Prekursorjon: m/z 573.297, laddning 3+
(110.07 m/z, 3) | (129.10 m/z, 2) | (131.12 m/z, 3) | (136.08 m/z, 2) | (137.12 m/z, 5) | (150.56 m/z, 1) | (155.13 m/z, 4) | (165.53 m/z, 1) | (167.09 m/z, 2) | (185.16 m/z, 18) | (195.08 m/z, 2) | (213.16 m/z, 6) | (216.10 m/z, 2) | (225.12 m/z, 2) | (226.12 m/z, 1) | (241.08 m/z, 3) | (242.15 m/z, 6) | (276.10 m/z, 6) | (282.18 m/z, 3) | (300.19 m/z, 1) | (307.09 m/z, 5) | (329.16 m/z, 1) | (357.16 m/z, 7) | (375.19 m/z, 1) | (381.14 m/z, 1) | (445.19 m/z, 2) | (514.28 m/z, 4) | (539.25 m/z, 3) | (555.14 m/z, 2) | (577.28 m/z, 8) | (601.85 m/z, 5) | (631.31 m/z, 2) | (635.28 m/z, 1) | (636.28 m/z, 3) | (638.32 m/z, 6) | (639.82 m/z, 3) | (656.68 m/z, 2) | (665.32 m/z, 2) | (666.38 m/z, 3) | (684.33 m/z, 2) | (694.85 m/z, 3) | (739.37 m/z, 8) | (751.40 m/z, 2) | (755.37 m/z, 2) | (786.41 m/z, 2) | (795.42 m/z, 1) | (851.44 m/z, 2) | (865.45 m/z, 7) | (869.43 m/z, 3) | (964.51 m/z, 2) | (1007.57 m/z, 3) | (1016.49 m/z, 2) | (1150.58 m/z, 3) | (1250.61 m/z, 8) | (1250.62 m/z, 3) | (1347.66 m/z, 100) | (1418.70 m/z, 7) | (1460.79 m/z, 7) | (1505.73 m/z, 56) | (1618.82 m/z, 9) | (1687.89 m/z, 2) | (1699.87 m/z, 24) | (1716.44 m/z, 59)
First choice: VLSAPPHFHFGQTNR[+10.0083]
Est. probability: 0.99
PTMs: a heavy SILAC label on R15
Share of listed intensity explained: 50%
Bond coverage: 8 of 14
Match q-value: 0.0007
Residues the ladder does not order: H9-R15
Assignments: 110.07 -> immonium H; 185.16 -> a2; 213.16 -> b2; 216.10 -> internal-TN; 282.18 -> b3-H2O; 300.19 -> b3; 577.28 -> y9 2+; 665.32 -> y11-H2O 2+; 869.43 -> y7; 1016.49 -> y8; 1250.61 -> y10; 1347.66 -> y11; 1418.70 -> y12; 1505.73 -> y13; 1618.82 -> y14

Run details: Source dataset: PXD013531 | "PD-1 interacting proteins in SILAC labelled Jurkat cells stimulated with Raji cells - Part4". Origin (species): Homo sapiens. Sample conditions: strain: Jurkat T cells with heavy-labelled Raji B cells; material: PD-1-OST affinity-purified complexes from cell lysate; extract: Strep-Tactin affinity purification. Cleavage enzyme: trypsin. Analysis was carried out on Orbitrap Fusion Lumos. Where isotope peaks gave a fragment's charge, it was converted to its singly charged m/z.